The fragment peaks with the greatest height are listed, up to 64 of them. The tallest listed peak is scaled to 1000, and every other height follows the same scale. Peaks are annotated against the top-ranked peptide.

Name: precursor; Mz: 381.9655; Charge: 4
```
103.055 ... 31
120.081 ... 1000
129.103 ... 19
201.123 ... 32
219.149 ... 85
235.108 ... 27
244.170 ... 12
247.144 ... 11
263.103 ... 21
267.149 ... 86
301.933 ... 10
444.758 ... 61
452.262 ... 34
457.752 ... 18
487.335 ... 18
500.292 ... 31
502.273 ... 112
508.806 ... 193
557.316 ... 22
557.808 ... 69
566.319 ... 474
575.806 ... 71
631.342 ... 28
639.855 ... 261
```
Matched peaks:
- 487.335: y4
- 244.170: y4++
- 452.262: y7++ +MRE
- 508.806: y8++ +L
- 566.319: y9++ +D
- 639.855: y10++ +F
- 247.144: b2 +VF
- 129.103: y1-H2O
- 201.123: y2-NH3
- 500.292: y8-NH3++
- 557.316: y9-H2O++
- 557.808: y9-NH3++
- 631.342: y10-NH3++
- 219.149: a2
- 235.108: int. FD-CO
- 263.103: int. FD
- 120.081: imm. F
Call: VFFDLMREIRAK [90%]
Calculated mass: 1523.8283 Da; Precursor mass error: +3.0 ppm; Share of listed intensity explained: 86%; Neutral mass: 1523.833 Da

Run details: Biological source: Mus musculus. Sample details: strain: C57BL/10J; extract: SDS lysate, MED FASP LysC and trypsin digest. For digestion, trypsin was used. The spectra come from Q Exactive HF, and fragmentation was by HCD.